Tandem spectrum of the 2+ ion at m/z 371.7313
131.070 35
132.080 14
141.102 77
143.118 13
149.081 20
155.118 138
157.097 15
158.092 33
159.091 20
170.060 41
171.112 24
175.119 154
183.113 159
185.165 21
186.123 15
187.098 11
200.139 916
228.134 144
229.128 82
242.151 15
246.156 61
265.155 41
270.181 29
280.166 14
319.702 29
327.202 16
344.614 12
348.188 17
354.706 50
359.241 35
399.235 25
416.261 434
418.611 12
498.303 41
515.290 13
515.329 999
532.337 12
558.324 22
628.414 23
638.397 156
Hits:
- NIVGLAR (confidence 99%)
Molecular formula: C32H59N11O9
Monoisotopic mass: 741.4497 Da
Intensity explained: 77%
Annotation: internal-GL-CO at 143.118 | internal-VG at 157.097 | y1-NH3 at 158.092 | internal-GL at 171.112 | y1 at 175.119 | a2 at 200.139 | b2 at 228.134 | y2-NH3 at 229.128 | internal-GLA at 242.151 | y2 at 246.156 | internal-IVG at 270.181 | b3 at 327.202 | y3 at 359.241 | y4-NH3 at 399.235 | y4 at 416.261 | y5-NH3 at 498.303 | y5 at 515.329 | y6 at 628.414

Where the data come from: Sample species: Marchantia polymorpha. Peptides were produced with trypsin as the protease. Which instrument and fragmentation? Orbitrap Exploris 480 and HCD.